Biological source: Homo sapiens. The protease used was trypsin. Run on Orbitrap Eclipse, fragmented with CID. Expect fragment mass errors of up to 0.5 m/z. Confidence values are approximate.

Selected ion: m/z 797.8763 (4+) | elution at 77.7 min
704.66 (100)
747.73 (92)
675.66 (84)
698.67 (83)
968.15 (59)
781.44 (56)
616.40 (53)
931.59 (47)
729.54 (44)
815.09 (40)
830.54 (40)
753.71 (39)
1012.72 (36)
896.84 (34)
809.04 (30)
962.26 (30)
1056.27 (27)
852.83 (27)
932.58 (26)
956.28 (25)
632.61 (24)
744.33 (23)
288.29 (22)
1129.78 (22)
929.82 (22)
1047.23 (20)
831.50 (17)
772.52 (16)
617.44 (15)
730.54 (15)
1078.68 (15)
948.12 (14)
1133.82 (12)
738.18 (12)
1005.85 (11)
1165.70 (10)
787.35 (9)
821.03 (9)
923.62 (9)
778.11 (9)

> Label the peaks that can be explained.
mz,ion
288.29,y2
616.40,y5
617.44,y5 isotope
632.61,b12+++
675.66,b13+++
704.66,b14+++
729.54,y6
730.54,y6 isotope
753.71,b15+++
787.35,b16+++
821.03,b17+++
830.54,y7
831.50,y7 isotope
896.84,b19+++
923.62,b5 or b20-H2O+++
929.82,b20+++ or y15-H2O++
931.59,y8
932.58,y8 isotope
948.12,b12++
968.15,b21+++
1005.85,b22+++
1012.72,b13++
1047.23,b14-H2O++
1056.27,b14++
1078.68,y9
1129.78,b15++
1133.82,y18++
1165.70,y10

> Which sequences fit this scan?
(+304.21)-IC(+57.02)QGC(+57.02)PHRYEC(+57.02)EESFTTLNVDIR (0.99)

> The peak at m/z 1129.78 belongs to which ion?
m/z 1129.78: b15++, the first 15 residues (ICQGCPHRYECEESF), charge 2+.

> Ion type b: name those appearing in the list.
b12, b13, b14, b15, b16, b17, b19, b21 and b22.

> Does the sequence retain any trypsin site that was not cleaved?
Missed cleavage count: 1; located after R8.